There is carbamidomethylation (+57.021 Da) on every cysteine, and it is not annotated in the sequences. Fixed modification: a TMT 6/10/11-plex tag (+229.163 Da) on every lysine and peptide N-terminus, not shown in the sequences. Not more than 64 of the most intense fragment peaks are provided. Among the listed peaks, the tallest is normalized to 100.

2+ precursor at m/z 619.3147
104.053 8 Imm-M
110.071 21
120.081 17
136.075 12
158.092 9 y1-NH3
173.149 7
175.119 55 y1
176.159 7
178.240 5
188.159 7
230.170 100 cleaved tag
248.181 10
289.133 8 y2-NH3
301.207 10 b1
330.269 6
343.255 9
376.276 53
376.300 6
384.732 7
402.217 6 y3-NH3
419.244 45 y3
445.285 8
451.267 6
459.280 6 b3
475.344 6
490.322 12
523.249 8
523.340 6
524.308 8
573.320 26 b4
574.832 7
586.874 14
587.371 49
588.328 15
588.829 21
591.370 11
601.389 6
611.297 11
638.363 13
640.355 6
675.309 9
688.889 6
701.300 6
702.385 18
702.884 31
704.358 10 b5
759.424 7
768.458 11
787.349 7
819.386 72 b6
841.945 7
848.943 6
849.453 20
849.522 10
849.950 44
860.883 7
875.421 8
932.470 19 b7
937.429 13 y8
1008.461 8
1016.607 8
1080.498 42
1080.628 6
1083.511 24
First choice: ASANMDLMR
Conf.: 0.99
Also possible: -
Modified residues: only the fixed ones | Elemental formula: C47[13C]4H89N14[15N]O16S2 | Monoisotopic mass: 1236.6158 Da | Precursor mass error: -0.7 ppm | Explained intensity: 37% | Cleavages seen: 7 of 8 | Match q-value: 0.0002 | Protein: Cytosol aminopeptidase (LAP3, A0ABI7ZES9) | Position in protein: 313-321 | Species: Felis catus | Neutral mass: 1236.615 Da | Order taken from the database: S2-A3

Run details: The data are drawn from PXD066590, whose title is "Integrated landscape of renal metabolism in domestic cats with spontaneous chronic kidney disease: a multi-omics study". Origin (species): Felis catus. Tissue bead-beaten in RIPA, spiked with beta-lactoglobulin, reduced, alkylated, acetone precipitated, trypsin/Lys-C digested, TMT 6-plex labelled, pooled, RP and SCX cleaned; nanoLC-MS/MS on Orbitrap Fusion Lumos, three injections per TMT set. Conditions of this sample: material: kidney medulla. Proteins were subjected to digestion with trypsin. Measurements were performed with Orbitrap Fusion Lumos as the instrument.